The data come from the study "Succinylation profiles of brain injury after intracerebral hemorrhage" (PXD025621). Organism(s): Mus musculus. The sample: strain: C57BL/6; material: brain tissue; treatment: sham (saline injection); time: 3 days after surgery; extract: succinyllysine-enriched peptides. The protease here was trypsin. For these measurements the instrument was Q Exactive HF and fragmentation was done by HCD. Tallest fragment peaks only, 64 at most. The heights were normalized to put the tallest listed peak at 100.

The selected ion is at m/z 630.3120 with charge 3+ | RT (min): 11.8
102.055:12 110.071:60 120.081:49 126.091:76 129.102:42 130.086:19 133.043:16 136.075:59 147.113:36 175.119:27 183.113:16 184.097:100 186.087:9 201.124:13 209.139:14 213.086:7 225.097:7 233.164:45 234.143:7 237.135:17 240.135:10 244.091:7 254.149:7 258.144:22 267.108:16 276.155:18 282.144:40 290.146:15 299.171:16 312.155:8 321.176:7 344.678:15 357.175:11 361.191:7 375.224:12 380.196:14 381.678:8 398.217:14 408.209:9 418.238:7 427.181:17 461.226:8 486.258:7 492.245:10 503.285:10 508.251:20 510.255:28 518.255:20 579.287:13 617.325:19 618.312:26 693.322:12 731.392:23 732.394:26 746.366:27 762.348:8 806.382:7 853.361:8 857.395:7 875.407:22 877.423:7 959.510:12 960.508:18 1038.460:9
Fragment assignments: y1 +K = 147.113, y2 +S = 234.143, y3 +S = 321.176, y4 +S = 408.209, y13(2+) = 746.366, b3 +FIH = 398.217, b6(2+) +VSH = 361.191, y1-H2O = 129.102, y1-NH3 = 130.086, y5-H2O = 618.312, y7-NH3 = 853.361, y7-NH3(2+) = 427.181, y8-CH4SO = 877.423, y14-NH3(2+) = 806.382, a2 = 233.164, int. LNA = 299.171, int. HVSH = 461.226, H immonium = 110.071, F immonium = 120.081
Sequence: FIHVSHLNASM(ox)K(succ)SSSK (prob. 90%)
PTMs: oxidation on M11 and succinylation on K12 | Chemical formula: C81H129N23O27S | Calculated mass: 1887.9149 Da | Precursor error: -0.4 ppm | Share of listed intensity explained: 33% | Source protein: NADH dehydrogenase [ubiquinone] 1 alpha subcomplex subunit 9, mitochondrial (Ndufa9, Q9DC69) | Position in protein: 164-179 | Species: Mus musculus